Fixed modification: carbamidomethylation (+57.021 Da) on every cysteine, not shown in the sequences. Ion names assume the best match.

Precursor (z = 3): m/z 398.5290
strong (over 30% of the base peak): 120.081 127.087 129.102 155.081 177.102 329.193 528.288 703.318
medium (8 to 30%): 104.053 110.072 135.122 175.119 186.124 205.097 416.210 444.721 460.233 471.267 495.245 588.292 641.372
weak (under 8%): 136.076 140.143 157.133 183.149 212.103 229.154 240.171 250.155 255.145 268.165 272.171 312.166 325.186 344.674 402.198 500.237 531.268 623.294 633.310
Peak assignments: 175.119 = y1, 272.171 = y2, 329.193 = y3, 460.233 = y4, 531.268 = y5, 588.292 = y6, 703.318 = y7, 416.210 = y8++, 444.721 = y9++, 495.245 = y10++, 205.097 = b2, 255.145 = y2-NH3, 312.166 = y3-NH3, 177.102 = a2, 127.087 = GP-CO internal, 155.081 = GP internal, 186.124 = GK internal, 402.198 = TGKD internal, 104.053 = imm. M, 120.081 = imm. F
Assignment: GFTGKDGAMGPR
Probability correct: 0.99
Other candidates: -
PTMs: none | Chemical formula: C50H80N16O16S | Mass error: -0.6 ppm | Intensity explained: 66% | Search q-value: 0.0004 | Protein match: Collagen alpha-1(XII) chain (Col12a1, Q60847) | Protein positions: 2844-2855 | Protein's organism: Mus musculus | Measured neutral mass: 1192.565 Da | Residues the ladder does not order: G1-F2

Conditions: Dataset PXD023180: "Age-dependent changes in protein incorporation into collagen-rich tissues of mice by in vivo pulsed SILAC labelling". Organism: Mus musculus. Bone/cartilage: DTT/IAA, 4 M GuHCl, trypsin; plasma and cryomilled skin: urea/SDS extraction, methanol/chloroform precipitation, trypsin; C18 SPE. Nano-LC (50 cm EASY-Spray, 60 min gradient) on Orbitrap Fusion Lumos or Q Exactive HF. The sample was digested using trypsin. The experiment used HCD for fragmentation.